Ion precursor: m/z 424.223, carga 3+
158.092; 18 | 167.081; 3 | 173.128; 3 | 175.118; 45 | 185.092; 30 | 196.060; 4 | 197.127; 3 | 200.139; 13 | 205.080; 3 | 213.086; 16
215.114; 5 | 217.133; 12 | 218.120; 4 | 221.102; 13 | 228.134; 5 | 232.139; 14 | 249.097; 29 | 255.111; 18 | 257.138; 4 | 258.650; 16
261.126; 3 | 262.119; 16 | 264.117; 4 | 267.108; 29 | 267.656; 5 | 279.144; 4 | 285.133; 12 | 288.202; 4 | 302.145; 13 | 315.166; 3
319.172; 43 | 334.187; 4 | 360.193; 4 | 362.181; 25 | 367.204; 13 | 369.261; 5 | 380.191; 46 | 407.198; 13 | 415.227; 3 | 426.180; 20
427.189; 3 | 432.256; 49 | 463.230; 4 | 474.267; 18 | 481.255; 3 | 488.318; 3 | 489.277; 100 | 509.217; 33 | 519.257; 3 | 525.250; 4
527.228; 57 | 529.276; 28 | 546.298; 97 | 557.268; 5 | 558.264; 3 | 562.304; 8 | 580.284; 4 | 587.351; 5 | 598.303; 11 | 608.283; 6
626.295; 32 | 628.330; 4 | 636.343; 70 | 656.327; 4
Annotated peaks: 175.118 = y1 | 232.139 = y2 | 319.172 = y3 | 432.256 = y4 | 546.298 = y5 | 267.108 = b2 | 380.191 = b3 | 527.228 = b4 | 264.117 = b4++ | 626.295 = b5 | 158.092 = y1-NH3 | 215.114 = y2-NH3 | 302.145 = y3-NH3 | 415.227 = y4-NH3 | 529.276 = y5-NH3 | 562.304 = y10-H2O++ | 249.097 = b2-H2O | 362.181 = b3-H2O | 463.230 = b4-CH4SO | 509.217 = b4-H2O | 255.111 = b4-H2O++ | 608.283 = b5-H2O | 598.303 = a5 | 200.139 = internal NL-CO | 228.134 = internal NL | 261.126 = internal IM(+15.99) | 315.166 = internal NLS | 360.193 = internal IM(+15.99)V
What it could be:
  EHIM(+15.99)VVNLSGR (0.99)
Modified residues: oxidation on M4; Formula: C53H91N17O17S; Monoisotopic mass: 1269.6500 Da; Backbone bonds with an ion: 9 of 10; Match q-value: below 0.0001; Protein match: Tryptophan synthase beta chain (trpB, P07345); Taxon: Pseudomonas aeruginosa

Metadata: The sample comes from Pseudomonas aeruginosa PAO1. The sample: material: cells; medium: M9 minimal medium; time: 16 h (mid-log phase). The proteins were cleaved with trypsin. The spectra were recorded on Q Exactive.